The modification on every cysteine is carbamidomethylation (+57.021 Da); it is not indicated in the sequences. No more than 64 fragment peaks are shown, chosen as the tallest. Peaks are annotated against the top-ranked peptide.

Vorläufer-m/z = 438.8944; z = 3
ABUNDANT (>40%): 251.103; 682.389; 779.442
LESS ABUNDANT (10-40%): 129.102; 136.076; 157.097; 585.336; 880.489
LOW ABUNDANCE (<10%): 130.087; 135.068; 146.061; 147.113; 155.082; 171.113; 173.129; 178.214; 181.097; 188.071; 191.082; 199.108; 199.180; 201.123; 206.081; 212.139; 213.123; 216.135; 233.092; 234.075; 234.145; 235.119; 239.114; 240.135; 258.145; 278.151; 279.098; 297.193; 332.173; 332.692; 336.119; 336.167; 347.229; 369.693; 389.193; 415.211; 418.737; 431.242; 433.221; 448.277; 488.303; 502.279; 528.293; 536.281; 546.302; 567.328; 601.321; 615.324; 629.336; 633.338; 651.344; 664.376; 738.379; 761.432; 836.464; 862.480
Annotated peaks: [(147.113, "y1+ +K"), (234.145, "y2+ +S"), (347.229, "y3+ +I"), (448.277, "y4+ +T"), (585.336, "y5+ +H"), (682.389, "y6+ +P"), (779.442, "y7+ +P"), (880.489, "y8+ +T"), (279.098, "b2+ +DY"), (336.119, "b3+ +G"), (129.102, "y1-H2O+"), (130.087, "y1-NH3+"), (216.135, "y2-H2O+"), (567.328, "y5-H2O+"), (664.376, "y6-H2O+"), (332.692, "y6-H2O++"), (761.432, "y7-H2O+"), (862.480, "y8-H2O+"), (251.103, "a2+"), (433.221, "precursor-NH3+++"), (157.097, "GV internal"), (171.113, "TP-CO internal"), (173.129, "VT-CO internal"), (181.097, "TP-H2O internal"), (199.108, "TP internal"), (201.123, "VT internal"), (235.119, "PH internal"), (239.114, "HT internal"), (240.135, "GVT-H2O internal"), (258.145, "GVT internal"), (332.173, "PPH internal"), (336.167, "PHT internal"), (536.281, "PHTIS internal"), (546.302, "PPHTI internal"), (633.338, "PPHTIS internal"), (136.076, "immonium Y")]
Hits:
* DYGVTPPHTISK, probability 99%
Formula: C59H91N15O19 | Error: -0.1 ppm | Share of listed intensity explained: 88% | Order not shown by the fragments: D1-Y2

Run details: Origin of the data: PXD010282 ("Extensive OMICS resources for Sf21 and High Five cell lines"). Species listed for the study: Spodoptera frugiperda and Trichoplusia ni. Sample conditions: strain: High Five; material: cells; extract: tryptic peptides, high pH reversed-phase prefractionated; method: MaxQuant Andromeda peak list, HCD FTMS. Protease: trypsin. The peak lists were processed by MaxQuant, which moves fragments of known charge to their 1+ m/z.